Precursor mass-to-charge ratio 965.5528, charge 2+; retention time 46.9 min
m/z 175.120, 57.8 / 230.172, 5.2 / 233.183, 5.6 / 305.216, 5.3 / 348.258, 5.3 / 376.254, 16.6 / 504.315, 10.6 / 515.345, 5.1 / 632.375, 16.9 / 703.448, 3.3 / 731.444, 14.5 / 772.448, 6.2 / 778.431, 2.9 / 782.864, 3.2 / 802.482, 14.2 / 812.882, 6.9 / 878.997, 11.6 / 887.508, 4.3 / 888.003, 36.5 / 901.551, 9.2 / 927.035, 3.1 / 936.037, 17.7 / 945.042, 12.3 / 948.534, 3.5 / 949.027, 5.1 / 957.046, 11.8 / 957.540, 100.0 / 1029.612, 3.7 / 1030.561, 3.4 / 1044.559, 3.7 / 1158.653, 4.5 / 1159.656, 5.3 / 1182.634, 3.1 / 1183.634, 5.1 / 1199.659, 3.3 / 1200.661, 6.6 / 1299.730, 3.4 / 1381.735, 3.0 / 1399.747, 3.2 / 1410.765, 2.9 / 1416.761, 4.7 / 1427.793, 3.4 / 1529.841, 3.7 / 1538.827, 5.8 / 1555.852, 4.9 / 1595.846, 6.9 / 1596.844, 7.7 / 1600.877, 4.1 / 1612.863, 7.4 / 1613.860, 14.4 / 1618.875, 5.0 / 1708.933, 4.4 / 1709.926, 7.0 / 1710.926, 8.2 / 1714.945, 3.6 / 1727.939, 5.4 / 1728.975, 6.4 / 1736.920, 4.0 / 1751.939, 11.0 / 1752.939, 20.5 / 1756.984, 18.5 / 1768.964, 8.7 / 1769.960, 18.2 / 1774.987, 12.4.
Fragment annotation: 175.120 y1 | 305.216 cleaved tag | 348.258 a1 | 376.254 b1 | 504.315 b2 | 515.345 y4 | 632.375 b3 | 703.448 a4 | 731.444 b4 | 772.448 y6 | 802.482 b5 | 901.551 b6 | 957.046 precursor-NH3²⁺ | 1029.612 b7 | 1158.653 b8 | 1159.656 b8 13C | 1182.634 y10-NH3 | 1199.659 y10
Proposed peptide: (+304.21)-AQQVAVQEQEIARR (confidence 99%)
Mods: a TMTpro tag on the N-terminus | Molecular formula: C75[13C]7H141N25[15N]2O26 | Calculated mass: 1929.0717 Da | Mass error: +10.0 ppm | Matched intensity: 31% | Backbone bonds with an ion: 10 of 13 | Organism: Mus musculus

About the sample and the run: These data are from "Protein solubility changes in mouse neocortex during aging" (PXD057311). Species of origin: Mus musculus. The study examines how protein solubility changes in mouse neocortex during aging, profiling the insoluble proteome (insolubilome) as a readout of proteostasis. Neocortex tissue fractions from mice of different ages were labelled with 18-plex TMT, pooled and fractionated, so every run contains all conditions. Sample details: run type: fraction series; material: neocortex; fraction: basic pH fraction 42. Enzyme used for proteolysis: trypsin. Spectra were acquired by HCD fragmentation; the instrument was Orbitrap Exploris 480.